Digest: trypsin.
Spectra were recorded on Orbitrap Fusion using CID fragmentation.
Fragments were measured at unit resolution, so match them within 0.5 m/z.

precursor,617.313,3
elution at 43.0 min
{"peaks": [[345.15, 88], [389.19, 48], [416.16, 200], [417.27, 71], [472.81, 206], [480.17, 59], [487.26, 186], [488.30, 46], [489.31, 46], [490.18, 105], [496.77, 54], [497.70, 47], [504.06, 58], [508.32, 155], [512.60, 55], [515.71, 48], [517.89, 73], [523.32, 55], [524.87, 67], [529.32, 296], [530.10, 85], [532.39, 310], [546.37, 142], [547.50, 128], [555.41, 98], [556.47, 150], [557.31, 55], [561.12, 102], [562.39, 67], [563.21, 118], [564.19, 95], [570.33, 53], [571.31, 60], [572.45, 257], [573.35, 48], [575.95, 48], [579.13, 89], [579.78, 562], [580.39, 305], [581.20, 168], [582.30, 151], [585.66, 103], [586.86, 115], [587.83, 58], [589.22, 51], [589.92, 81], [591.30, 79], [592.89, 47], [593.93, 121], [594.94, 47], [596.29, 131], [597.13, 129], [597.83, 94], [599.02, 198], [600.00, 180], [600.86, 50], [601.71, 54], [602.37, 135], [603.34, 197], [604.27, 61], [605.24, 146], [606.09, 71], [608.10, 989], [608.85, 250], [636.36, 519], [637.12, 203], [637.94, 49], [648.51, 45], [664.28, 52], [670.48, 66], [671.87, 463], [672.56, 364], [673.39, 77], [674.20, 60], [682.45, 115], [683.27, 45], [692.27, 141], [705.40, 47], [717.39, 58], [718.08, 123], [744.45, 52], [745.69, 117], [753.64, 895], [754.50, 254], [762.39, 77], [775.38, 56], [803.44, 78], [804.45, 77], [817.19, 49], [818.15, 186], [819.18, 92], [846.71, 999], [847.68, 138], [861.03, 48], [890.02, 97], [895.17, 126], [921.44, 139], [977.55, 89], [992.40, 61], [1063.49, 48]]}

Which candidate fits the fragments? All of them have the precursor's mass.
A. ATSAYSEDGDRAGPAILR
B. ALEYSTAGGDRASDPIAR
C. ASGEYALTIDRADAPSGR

C, ASGEYALTIDRADAPSGR. Matches among the b and y ions: 4 for A, 8 for B and 20 for C.

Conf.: very high
Peak assignments: 345.15 = b4, 416.16 = y4, 417.27 = y4 M+1, 472.81 = y9++, 487.26 = y5, 488.30 = y5 M+1, 490.18 = b5-H2O, 508.32 = b5, 529.32 = y10++, 579.13 = b6, 579.78 = y11++, 602.37 = y6, 636.36 = y12++, 671.87 = y13++, 682.45 = b13++, 692.27 = b7, 718.08 = b14++, 753.64 = y14++, 775.38 = b8-H2O, 818.15 = y15++, 846.71 = y16++, 890.02 = y17++